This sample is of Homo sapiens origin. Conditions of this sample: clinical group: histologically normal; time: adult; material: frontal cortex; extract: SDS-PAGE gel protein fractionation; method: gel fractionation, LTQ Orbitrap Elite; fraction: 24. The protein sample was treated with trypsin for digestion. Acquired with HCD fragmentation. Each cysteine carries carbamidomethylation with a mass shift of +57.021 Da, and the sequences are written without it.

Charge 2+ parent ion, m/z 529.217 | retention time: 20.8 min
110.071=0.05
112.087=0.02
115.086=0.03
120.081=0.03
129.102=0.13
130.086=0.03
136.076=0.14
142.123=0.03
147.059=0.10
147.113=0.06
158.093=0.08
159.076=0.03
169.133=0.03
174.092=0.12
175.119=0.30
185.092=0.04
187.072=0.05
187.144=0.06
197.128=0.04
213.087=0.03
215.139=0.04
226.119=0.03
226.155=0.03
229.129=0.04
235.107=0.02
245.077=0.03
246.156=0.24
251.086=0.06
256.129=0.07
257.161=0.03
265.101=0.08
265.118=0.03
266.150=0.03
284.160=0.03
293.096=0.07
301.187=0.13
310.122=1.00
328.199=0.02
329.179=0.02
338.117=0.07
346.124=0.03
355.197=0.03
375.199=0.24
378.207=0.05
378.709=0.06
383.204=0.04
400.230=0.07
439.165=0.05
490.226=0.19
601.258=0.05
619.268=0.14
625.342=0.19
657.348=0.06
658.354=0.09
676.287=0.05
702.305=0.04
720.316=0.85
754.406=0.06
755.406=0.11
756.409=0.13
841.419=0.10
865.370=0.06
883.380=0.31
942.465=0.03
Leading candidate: [Carbamyl]-MYTEDEAR
Certainty: 99%
Chemical formula: C42H64N12O18S
Monoisotopic mass: 1056.4182 Da
Explained intensity: 62%
Protein: Acylphosphatase-2 (ACYP2, P14621)
Protein's organism: Homo sapiens
Precursor neutral mass: 1056.419 Da
Stretches of unproven order: none
Annotation:
imm R-NH3	112.087
imm Y	136.076
a1	147.059
y1-NH3	158.093
y1	175.119
y2-NH3	229.129
ED internal	245.077
y2	246.156
YT internal	265.118
a2	310.122
b2	338.117
TED internal	346.124
y3	375.199
b3	439.165
y4	490.226
y5-H2O	601.258
y5	619.268
y6-H2O	702.305
y6	720.316
y7-H2O	865.370
y7	883.380